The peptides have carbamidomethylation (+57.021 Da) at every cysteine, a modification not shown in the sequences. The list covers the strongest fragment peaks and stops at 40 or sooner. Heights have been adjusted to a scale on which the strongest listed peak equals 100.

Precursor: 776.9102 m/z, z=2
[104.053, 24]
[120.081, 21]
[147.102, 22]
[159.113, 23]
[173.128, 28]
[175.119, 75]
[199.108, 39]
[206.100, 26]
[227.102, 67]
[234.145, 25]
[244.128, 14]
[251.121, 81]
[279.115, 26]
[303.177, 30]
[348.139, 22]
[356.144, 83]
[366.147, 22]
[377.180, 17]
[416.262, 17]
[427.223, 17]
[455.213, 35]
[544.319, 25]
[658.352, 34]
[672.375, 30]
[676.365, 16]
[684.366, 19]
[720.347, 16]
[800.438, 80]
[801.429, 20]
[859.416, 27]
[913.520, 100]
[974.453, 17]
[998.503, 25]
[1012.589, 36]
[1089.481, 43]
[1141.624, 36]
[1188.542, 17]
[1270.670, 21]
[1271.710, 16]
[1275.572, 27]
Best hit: GGAPEEVLQQQLQR
Assignment confidence: almost certain, 99%
Mods: none | Elemental formula: C65H109N21O23 | Monoisotopic mass: 1551.8005 Da | Intensity explained: 45% | Neutral mass: 1551.806 Da
Ion assignments:
[104.053, 24] ?
[120.081, 21] ?
[147.102, 22] ?
[159.113, 23] ?
[173.128, 28] ?
[175.119, 75] y1
[199.108, 39] ?
[206.100, 26] ?
[227.102, 67] ?
[234.145, 25] ?
[244.128, 14] ?
[251.121, 81] ?
[279.115, 26] ?
[303.177, 30] y2
[348.139, 22] ?
[356.144, 83] internal PEE
[366.147, 22] ?
[377.180, 17] ?
[416.262, 17] y3
[427.223, 17] ?
[455.213, 35] internal PEEV
[544.319, 25] y4
[658.352, 34] ?
[672.375, 30] y5
[676.365, 16] ?
[684.366, 19] y11^2+
[720.347, 16] ?
[800.438, 80] y6
[801.429, 20] ?
[859.416, 27] ?
[913.520, 100] y7
[974.453, 17] ?
[998.503, 25] ?
[1012.589, 36] y8
[1089.481, 43] ?
[1141.624, 36] y9
[1188.542, 17] ?
[1270.670, 21] y10
[1271.710, 16] ?
[1275.572, 27] ?

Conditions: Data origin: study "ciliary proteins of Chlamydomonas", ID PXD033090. Organism of origin: Chlamydomonas reinhardtii. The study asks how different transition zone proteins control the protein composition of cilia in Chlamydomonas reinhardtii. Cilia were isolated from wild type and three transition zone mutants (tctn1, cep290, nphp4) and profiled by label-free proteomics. Recorded for this sample: strain: 21gr (CC-1690, mt+); genotype: wild type; material: cilia. The proteins were cleaved with trypsin. For these measurements the instrument was Q Exactive HF and fragmentation was done by HCD.